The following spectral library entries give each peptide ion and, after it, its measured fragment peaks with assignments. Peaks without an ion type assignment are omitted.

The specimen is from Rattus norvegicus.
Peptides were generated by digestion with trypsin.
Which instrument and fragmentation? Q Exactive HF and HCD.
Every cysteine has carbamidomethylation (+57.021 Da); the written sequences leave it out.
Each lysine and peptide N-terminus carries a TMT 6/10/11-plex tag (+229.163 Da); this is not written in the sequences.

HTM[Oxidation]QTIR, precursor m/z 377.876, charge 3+
101.072:7 imm Q
110.072:100 imm H
112.088:7 imm R-NH3
158.093:5 y1-NH3
175.119:36 y1
184.118:7 b1++
225.636:7 b2-H2O++
230.170:32 tag ion
288.203:5 y2
299.155:3 b3-H2O++
339.235:5 a1
367.229:27 b1
372.194:3 b4++
389.250:12 y3
413.712:4 b5-H2O++
450.266:4 b2-H2O
468.280:9 b2
499.295:4 y4-H2O
500.284:13 y4-NH3
517.311:22 y4
Probability correct: 99%

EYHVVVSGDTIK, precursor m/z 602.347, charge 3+
102.055:4 imm E
110.072:100 imm H
136.076:10 imm Y
230.171:15 tag ion
330.171:14 b3++
376.276:10 y1
379.705:8 b4++
429.239:3 b5++
659.336:11 b3
849.494:7 y6
948.566:4 y7
Probability correct: 95%

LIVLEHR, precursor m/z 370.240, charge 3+
102.056:9 imm E
110.072:12 imm H
112.087:2 imm R-NH3
156.593:7 y2++
157.109:2 y1-H2O
158.092:3 y1-NH3
175.119:35 y1
212.109:4 y3-H2O++
215.140:2 int. LE-CO
230.170:12 tag ion
243.135:1 int. LE
249.098:6 int. EH-H2O
267.108:5 int. EH
277.656:5 y4++
294.167:4 y2-H2O
295.150:5 y2-NH3
312.179:59 y2
315.260:11 a1
343.255:65 b1
380.194:1 int. LEH
423.209:10 y3-H2O
428.346:11 a2
441.222:45 y3
456.340:100 b2
527.413:4 a3
536.293:3 y4-H2O
537.282:3 y4-NH3
554.306:47 y4
555.408:47 b3
653.374:7 y5
668.493:7 b4
Probability correct: 99%

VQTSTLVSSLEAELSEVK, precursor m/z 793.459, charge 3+
201.088:8 int. EA
201.123:7 int. SL
230.171:26 tag ion
243.135:13 int. LE
330.127:7 int. EAE
376.276:100 y1
417.199:8 int. SSLE
475.347:71 y2
604.390:42 y3
691.421:71 y4
728.415:7 b5-H2O
746.424:22 b5
804.508:29 y5
859.509:44 b6
933.536:14 y6
958.583:48 b7
1004.584:11 y7
1027.593:6 b8-H2O
1045.605:13 b8
1114.631:24 b9-H2O
1132.647:8 b9
1133.609:13 y8
1227.707:9 b10-H2O
1374.759:10 b11
Probability correct: 90%

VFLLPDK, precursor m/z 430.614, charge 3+
120.081:31 imm F
185.092:5 int. PD-CO
213.088:4 int. PD
230.170:23 tag ion
294.681:37 y3++
301.245:7 a1
329.239:23 b1
376.276:55 y1
448.314:4 a2
476.308:74 b2
491.303:51 y2
561.398:16 a3
588.356:72 y3
589.391:100 b3
674.479:3 a4
702.477:13 b4
Probability correct: 98%